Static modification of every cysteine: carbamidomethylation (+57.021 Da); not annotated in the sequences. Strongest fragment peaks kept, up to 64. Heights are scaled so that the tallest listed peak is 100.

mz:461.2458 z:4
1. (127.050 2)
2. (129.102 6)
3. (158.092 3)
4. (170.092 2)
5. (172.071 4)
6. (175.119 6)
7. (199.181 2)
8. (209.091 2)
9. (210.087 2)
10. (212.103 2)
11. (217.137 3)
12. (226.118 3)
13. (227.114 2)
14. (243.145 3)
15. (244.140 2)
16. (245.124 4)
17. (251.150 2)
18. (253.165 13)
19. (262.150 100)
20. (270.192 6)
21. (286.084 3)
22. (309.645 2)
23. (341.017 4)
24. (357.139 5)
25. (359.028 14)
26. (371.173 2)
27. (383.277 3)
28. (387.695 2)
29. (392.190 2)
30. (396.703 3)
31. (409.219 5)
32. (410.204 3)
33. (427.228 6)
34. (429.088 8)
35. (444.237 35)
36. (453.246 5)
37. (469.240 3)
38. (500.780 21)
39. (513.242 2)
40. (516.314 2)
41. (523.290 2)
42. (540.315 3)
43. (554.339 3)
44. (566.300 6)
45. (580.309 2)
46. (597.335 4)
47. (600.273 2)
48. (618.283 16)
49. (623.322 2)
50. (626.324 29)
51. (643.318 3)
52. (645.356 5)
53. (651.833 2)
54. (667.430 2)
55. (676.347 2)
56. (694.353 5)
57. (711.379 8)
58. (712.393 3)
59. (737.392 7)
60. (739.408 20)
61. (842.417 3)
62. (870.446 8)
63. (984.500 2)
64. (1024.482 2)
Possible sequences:
  KNPSLGNMILRPGSDSR: 0.99
Mods: none | Theoretical neutral mass: 1840.9578 Da | Explained intensity: 64% | Bonds covered: 11 of 16 | Organism: Homo sapiens
Interpreted peaks:
y_2: 262.150
y_8++: 444.237
y_9++: 500.780
y_6: 618.283
b_7: 711.379
y_8-NH3: 870.446
y_10++: 566.300
int LR: 270.192
y_1: 175.119
b_4: 427.228
b_7-NH3: 694.353
b_4-H2O: 409.219
int PGSD: 357.139
y_2-NH3: 245.124
b_6: 597.335
int GN: 172.071
int ILR: 383.277
b_8: 842.417
int PSLGN: 469.240
b_2-NH3: 226.118
b_2: 243.145
b_4-NH3: 410.204
y_1-NH3: 158.092
y_12-NH3++: 643.318
b_5: 540.315
y_6-H2O: 600.273
y_12++: 651.833
y_2-H2O: 244.140
y_7++: 387.695
y_6++: 309.645
b_5-NH3: 523.290
y_11++: 623.322
int NP: 212.103
b_6-NH3: 580.309

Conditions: The sample under study is from Homo sapiens. Precursor fragmentation: HCD.